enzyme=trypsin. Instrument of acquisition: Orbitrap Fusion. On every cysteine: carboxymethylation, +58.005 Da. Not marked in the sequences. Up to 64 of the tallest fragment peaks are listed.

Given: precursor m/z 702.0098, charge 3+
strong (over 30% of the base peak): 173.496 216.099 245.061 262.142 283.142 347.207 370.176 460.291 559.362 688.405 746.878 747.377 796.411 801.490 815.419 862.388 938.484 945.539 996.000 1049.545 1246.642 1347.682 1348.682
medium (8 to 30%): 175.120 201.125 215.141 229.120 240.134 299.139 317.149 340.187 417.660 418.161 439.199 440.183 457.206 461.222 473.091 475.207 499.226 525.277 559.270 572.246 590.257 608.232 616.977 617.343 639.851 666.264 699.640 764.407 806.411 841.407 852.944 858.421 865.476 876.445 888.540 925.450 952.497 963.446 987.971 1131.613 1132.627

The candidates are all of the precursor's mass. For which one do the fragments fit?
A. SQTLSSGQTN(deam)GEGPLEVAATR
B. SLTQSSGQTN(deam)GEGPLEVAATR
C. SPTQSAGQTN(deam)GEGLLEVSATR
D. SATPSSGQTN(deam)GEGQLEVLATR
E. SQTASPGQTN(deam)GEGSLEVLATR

(E)
Compare the matched b and y ions: 4 for A, 3 for B, 6 for C, 6 for D and 13 for E.

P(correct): 98%
Fragment matches: 175.120 y1; 347.207 y3; 460.291 y4; 559.362 y5; 688.405 y6; 801.490 y7; 945.539 y9; 1131.613 y11; 1246.642 y12; 1347.682 y13; 815.419 y16^2; 216.099 b2; 317.149 b3; 806.411 y16-18^2; 299.139 b3-18; 370.176 b4-18; 457.206 b5-18; 201.125 int(SL); 229.120 int(EV); 283.142 int(PGQ); 1348.682 y13+i